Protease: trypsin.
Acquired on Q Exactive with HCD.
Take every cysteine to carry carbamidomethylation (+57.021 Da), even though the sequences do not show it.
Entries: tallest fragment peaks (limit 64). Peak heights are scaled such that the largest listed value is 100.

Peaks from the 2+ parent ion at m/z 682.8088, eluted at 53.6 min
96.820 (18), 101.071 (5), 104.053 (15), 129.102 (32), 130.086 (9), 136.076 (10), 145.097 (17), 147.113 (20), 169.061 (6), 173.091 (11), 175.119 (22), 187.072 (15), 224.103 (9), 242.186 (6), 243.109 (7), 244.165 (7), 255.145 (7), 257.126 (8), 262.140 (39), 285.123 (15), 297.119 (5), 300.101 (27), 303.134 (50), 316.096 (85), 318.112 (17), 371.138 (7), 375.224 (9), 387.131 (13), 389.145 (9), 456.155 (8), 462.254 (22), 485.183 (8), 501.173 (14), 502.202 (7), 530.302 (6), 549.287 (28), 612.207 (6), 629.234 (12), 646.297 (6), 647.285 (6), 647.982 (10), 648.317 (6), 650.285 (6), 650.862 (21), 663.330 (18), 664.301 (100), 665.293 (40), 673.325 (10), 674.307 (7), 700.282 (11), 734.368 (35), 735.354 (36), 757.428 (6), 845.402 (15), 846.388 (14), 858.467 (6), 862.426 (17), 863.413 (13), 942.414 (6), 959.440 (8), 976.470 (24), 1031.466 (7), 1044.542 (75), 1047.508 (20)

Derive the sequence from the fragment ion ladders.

Neutral precursor mass: 1363.603 Da, from m/z 682.8088 at charge 2+.

y-ion series, C-terminus onward, starting at 19.018 (water plus a proton):
y1 147.113: +128.095 = K
y2 262.140: +115.027 = D
y3 375.224: +113.084 = L/I
y4 462.254: +87.030 = S
y5 549.287: +87.033 = S
y6 663.330: +114.043 = N
y7 734.368: +71.038 = A
y8 862.426: +128.058 = Q
y9 976.470: +114.044 = N
y10 1047.508: +71.038 = A
Delta (MH+ - last y): 317.10 = maybe M + W; order not shown

Starting from a proton (1.007), the b series reads from the N-terminus:
b? 187.072: +186.065 = maybe W, or A + D, or E + G; order not shown
b? 318.112: +131.040 = M
b? 389.145: +71.033 = A

So far the sequence reads [186.065 Da]MANQANSSLDK, with masses in place of the unread parts. Each L may be isoleucine.

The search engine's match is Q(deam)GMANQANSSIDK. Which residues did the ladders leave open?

Q(deam)G accounts for the 186.065 gap (calc. 186.064).
Total: 1363.604 Da calculated, 1363.603 Da from the precursor.

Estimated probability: 99%
Annotation:
101.071,imm. Q
104.053,imm. M
129.102,y1-18
130.086,y1-17
147.113,y1
169.061,b2-18
187.072,b2
262.140,y2
300.101,b3-18
318.112,b3
371.138,b4-18
375.224,y3
389.145,b4
462.254,y4
485.183,b5-18
549.287,y5
663.330,y6
734.368,y7
845.402,y8-17
862.426,y8
959.440,y9-17
976.470,y9
1047.508,y10